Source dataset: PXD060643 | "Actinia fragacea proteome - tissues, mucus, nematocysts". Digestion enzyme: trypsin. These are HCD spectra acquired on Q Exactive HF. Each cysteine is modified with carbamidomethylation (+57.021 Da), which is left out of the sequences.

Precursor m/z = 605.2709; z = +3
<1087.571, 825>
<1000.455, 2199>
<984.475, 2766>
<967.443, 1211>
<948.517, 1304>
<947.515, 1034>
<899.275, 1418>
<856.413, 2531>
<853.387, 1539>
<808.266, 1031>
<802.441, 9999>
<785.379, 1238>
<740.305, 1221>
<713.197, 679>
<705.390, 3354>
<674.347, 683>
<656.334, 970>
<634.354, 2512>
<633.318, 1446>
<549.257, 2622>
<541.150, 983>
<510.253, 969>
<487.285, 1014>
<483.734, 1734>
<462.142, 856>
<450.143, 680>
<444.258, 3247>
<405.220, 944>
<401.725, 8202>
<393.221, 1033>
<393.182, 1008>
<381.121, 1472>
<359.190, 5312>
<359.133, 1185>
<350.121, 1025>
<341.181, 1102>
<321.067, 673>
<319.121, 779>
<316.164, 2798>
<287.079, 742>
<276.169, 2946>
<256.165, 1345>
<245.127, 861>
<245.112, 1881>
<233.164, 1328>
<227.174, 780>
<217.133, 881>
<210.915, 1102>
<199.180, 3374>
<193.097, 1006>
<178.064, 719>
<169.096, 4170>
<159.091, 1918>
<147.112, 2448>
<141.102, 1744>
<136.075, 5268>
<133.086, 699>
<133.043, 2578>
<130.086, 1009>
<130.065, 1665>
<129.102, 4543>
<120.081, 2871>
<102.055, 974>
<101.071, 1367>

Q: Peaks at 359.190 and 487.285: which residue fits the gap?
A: A residue mass of 128.095, that of lysine (K), matches the observed gap of 128.095.

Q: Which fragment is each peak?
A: 147.112 y1 +K, 359.190 y3 +PD, 487.285 y4 +K, 634.354 y5 +F, 705.390 y6 +A, 802.441 y7 +P, 401.725 y7^2, 1087.571 y10 +DGL, 381.121 b3 +YGC, 541.150 b4 +C, 899.275 b7 +WDG, 129.102 y1-H2O, 130.086 y1-NH3, 245.112 y2-NH3, 341.181 y3-H2O, 193.097 a2, 141.102 int(PA-CO), 169.096 int(PA), 276.169 int(FK), 316.164 int(PAF), 321.067 int(CC), 359.133 int(WDG), 444.258 int(PAFK), 462.142 int(CWD), 656.334 int(PAFKPD), 120.081 imm F, 133.043 imm C(cam), 136.075 imm Y, 159.091 imm W

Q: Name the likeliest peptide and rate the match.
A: YGCCWDGLPAFKPDK
Match probability: 99%
Runners-up: nothing close
Looks chimeric with: LIQAFQFTDK (2+, m/z 605.82): 227.174 b2, 510.253 y4, 785.379 y6, 856.413 y7, 984.475 y8